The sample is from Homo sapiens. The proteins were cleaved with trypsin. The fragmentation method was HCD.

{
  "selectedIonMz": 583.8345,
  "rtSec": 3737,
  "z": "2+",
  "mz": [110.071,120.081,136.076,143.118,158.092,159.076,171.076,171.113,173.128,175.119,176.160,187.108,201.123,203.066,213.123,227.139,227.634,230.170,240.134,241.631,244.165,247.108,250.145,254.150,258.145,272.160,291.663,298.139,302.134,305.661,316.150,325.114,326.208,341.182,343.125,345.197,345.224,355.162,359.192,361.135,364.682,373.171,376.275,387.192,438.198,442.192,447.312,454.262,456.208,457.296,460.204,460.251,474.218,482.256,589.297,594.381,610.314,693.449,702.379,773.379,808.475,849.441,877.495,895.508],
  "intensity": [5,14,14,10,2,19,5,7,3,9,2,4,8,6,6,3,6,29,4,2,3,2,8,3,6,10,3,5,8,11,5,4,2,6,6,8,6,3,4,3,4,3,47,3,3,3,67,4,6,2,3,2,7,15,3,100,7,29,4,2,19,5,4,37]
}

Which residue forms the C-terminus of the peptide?
K (lysine).

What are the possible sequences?
TGISDVFAK(tmt)
Confidence: 99%

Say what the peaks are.
376.28 (y(1)), 447.31 (y(2)), 594.38 (y(3)), 693.45 (y(4)), 808.48 (y(5)), 895.51 (y(6)), 159.08 (b(2)), 272.16 (b(3)), 359.19 (b(4)), 474.22 (b(5)), 877.50 (y(6)-H2O), 254.15 (b(3)-H2O), 341.18 (b(4)-H2O), 456.21 (b(5)-H2O), 773.38 (b(8)-H2O), 244.17 (a(3)), 143.12 (GI-CO internal), 171.11 (GI internal), 173.13 (IS-CO internal), 201.12 (IS internal), 203.07 (SD internal), 240.13 (GIS-H2O internal), 258.15 (GIS internal), 298.14 (ISD-H2O internal), 302.13 (SDV internal), 316.15 (ISD internal), 373.17 (GISD internal), 120.08 (F immonium), 230.17 (cleaved tag)